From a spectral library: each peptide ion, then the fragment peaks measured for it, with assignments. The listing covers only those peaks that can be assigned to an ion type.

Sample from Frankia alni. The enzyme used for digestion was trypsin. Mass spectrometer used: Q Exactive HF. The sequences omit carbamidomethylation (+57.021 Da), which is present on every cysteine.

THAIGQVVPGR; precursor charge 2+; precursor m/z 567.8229
84.045   3 Q-17 immonium
86.097   18 L/I immonium
110.072   19 H immonium
175.119   11 y1
209.104   4 HA internal
211.119   11 a2
221.103   4 b2-18
239.114   100 b2
292.140   5 b3-18
310.151   78 b3
312.166   10 y3-17
329.193   30 y3
395.239   3 a4
423.234   12 b4
428.260   10 y4
517.294   20 y10^2
527.331   9 y5
707.378   3 b7
712.410   61 y7
806.444   3 b8
825.503   52 y8
896.533   93 y9
Match confidence: very high

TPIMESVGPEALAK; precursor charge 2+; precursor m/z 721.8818
102.055   13 E immonium
129.102   87 y1-18
130.086   7 y1-17
147.113   30 y1
171.113   49 a2
183.149   35 PI-28 internal
199.108   55 b2
200.139   13 y2-18
211.144   27 PI internal
218.149   19 y2
294.181   13 b3-18
312.192   66 b3
331.232   7 y3
342.184   7 PIM internal
402.270   18 y4
415.236   6 a4
443.235   21 b4
471.227   14 PIME internal
572.274   18 b5
628.369   26 y6
641.296   16 b6-18
659.304   6 b6
671.350   21 y13^2
685.387   89 y7
712.871   7 parent-18^2
740.363   7 b7-18
784.457   22 y8
871.489   60 y9
982.512   13 y10-18
1000.530   66 y10
1131.569   100 y11
1244.656   32 y12
Match confidence: very high